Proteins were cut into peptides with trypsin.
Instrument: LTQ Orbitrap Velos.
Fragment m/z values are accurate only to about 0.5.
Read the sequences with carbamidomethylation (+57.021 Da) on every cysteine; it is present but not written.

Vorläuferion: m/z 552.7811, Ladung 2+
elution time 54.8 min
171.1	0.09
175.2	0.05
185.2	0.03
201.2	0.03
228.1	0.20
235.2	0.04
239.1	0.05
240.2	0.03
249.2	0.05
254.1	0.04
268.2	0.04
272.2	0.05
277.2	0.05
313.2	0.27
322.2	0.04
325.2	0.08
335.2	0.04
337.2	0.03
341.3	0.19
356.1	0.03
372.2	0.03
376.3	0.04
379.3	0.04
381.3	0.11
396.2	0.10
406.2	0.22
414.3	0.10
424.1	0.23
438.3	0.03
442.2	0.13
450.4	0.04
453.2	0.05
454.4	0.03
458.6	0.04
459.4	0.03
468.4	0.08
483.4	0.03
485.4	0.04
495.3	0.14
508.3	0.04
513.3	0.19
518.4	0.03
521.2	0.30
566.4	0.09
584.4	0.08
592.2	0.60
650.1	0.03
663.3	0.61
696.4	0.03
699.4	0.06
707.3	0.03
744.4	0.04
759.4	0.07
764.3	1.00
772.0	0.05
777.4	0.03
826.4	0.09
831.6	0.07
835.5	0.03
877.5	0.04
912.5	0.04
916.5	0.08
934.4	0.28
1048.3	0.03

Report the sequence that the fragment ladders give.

The uncharged mass of the precursor at m/z 552.7811 (2+) is 1103.548 Da.

The y ions, taken from the C-terminus, build up from water plus a proton (19.018):
y1 175.2: +156.2 = R
y2 335.2: +160.0 = C(+57.02)
y3 406.2: +71.0 = A
y4 521.2: +115.0 = D
y5 592.2: +71.0 = A
y6 663.3: +71.1 = A
y7 764.3: +101.0 = T
y8 877.5: +113.2 = L/I
y9 934.4: +56.9 = G
Remaining mass between the last y ion and MH+: 170.2 = a gap, perhaps A + V, or G + L/I

b series from the N-terminal end, starting value H+ (1.007):
b2 171.1: +170.1 = a gap, perhaps A + V, or G + L/I
b3 228.1: +57.0 = G
b4 341.3: +113.2 = L/I
b5 442.2: +100.9 = T
b6 513.3: +71.1 = A
b7 584.4: +71.1 = A
b8 699.4: +115.0 = D
Final b -> MH+ less water: 387.1 = a gap of unknown composition

Combined: [170.1]GLTAADACR. These steps give only the mass of each gap. Any L could be I.

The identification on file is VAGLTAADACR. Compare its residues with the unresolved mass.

170.1 Da is VA, whose residues add up to 170.106.
Whole peptide: calculated 1103.539 Da, measured 1103.548.

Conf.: 99%
Fragment assignments:
* 171.1 = b2
* 175.2 = y1
* 228.1 = b3
* 313.2 = a4
* 335.2 = y2
* 341.3 = b4
* 406.2 = y3
* 414.3 = a5
* 424.1 = b5-H2O
* 442.2 = b5
* 495.3 = b6-H2O
* 513.3 = b6
* 521.2 = y4
* 566.4 = b7-H2O
* 584.4 = b7
* 592.2 = y5
* 663.3 = y6
* 699.4 = b8
* 764.3 = y7
* 877.5 = y8
* 912.5 = b10-H2O
* 916.5 = y9-H2O
* 934.4 = y9